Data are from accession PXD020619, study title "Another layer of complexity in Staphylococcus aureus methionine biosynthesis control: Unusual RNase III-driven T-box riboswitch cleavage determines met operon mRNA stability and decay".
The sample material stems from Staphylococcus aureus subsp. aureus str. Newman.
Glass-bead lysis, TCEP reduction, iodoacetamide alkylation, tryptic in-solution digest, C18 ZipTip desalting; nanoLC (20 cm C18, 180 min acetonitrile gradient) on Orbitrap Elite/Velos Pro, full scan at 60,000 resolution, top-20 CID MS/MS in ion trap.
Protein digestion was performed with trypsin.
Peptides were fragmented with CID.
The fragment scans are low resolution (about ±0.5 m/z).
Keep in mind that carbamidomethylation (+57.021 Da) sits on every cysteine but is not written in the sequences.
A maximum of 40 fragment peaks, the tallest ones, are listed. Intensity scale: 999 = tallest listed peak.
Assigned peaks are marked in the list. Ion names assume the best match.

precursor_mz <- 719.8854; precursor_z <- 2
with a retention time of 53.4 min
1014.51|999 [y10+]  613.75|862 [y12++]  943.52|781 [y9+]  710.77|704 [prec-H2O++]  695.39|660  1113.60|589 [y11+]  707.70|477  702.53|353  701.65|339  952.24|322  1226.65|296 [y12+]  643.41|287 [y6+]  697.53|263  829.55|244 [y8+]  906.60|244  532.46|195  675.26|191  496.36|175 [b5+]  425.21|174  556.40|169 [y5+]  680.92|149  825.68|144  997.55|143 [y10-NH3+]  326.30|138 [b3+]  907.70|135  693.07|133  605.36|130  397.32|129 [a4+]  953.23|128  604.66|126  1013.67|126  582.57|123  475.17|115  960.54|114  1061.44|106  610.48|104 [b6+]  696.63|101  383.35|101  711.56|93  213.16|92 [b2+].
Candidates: {"LVIVANDASDNTAK[+8.0142]": "near certain"}
Mods: a heavy SILAC label on K14; Calculated monoisotopic mass: 1437.7555 Da; Mass error: +0.5 ppm; Matched intensity: 53%; Bond coverage: 7 of 13; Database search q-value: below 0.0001; Organism: Staphylococcus aureus; Precursor neutral mass: 1437.756 Da